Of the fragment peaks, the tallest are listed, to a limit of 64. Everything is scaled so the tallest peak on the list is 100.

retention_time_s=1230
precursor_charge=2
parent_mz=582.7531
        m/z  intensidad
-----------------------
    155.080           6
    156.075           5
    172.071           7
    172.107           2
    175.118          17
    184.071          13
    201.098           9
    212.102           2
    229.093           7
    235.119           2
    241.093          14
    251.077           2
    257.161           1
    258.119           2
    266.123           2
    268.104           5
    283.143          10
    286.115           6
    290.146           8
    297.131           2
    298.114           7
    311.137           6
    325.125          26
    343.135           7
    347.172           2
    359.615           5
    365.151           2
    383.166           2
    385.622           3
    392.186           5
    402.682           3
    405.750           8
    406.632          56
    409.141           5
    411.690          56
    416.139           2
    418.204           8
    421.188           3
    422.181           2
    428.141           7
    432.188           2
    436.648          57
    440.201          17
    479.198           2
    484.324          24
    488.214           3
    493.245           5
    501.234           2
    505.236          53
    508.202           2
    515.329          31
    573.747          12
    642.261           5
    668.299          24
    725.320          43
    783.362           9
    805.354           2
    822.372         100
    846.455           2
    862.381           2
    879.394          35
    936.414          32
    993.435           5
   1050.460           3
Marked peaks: 822.37 (y7); 411.69 (y7^2+); 505.24 (y4); 725.32 (y6); 879.39 (y8); 936.41 (y9); 325.13 (b6-H2O); 668.30 (y5); 440.20 (y8^2+); 175.12 (y1); 573.75 (parent-H2O^2+); 201.10 (a4); 418.20 (y3); 290.15 (y2); 229.09 (b4); 172.07 (b3); 343.14 (b6); 286.12 (b5); 155.08 (int GP); 642.26 (b9-H2O); 993.44 (y10); 268.10 (b5-H2O); 488.21 (y4-NH3); 402.68 (y7-H2O^2+); 1050.46 (y11); 805.35 (y7-NH3); 258.12 (a5); 479.20 (b8-H2O); 212.10 (int GGP); 422.18 (b7-H2O)
Rank 1: GGGGGGPGYSQDR
Match probability: 99%
Calculated mass: 1163.4956 Da
Error: -3.4 ppm
Backbone bonds with an ion: 11 of 12
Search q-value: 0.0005
Order not fixed by the main ion series: none

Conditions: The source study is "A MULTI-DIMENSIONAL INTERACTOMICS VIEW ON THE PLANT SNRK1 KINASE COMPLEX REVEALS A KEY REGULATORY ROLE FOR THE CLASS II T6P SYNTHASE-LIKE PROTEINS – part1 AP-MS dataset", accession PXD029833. Sampled organism(s): Arabidopsis thaliana. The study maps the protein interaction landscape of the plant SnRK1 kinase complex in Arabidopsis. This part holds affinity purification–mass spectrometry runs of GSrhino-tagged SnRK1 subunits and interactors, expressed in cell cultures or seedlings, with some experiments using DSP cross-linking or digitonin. The proteins underwent trypsin digestion.